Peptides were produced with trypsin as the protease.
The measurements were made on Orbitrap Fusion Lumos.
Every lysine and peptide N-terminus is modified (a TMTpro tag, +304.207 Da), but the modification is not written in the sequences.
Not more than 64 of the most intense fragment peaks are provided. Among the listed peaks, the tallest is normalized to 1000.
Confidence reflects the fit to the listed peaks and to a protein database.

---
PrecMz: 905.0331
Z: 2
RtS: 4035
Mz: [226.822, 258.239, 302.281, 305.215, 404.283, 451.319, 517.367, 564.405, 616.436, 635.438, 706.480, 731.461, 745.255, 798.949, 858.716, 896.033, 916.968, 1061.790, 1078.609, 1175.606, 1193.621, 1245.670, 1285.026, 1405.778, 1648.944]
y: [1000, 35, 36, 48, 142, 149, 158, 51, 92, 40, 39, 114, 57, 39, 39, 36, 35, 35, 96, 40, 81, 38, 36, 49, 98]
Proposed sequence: VLVN(deam)NEEAALK [0.99]
Calculated mass: 1808.0541 Da
Precursor error: -1.3 ppm
Matched intensity: 45%
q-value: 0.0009
Protein match: Uncharacterized protein (Bd2436, Q6MKF8)
Species: Bdellovibrio bacteriovorus
Precursor neutral mass: 1808.052 Da
Stretches of unproven order: N5-E7
Marked peaks:
- y1, 451.319
- y2, 564.405
- y3, 635.438
- y4, 706.480
- y7, 1078.609
- y8, 1193.621
- y10, 1405.778
- b1, 404.283
- b2, 517.367
- b3, 616.436
- b4, 731.461
- b9, 1245.670
- y8-H2O, 1175.606
- precursor-H2O++, 896.033
- intact tag, 305.215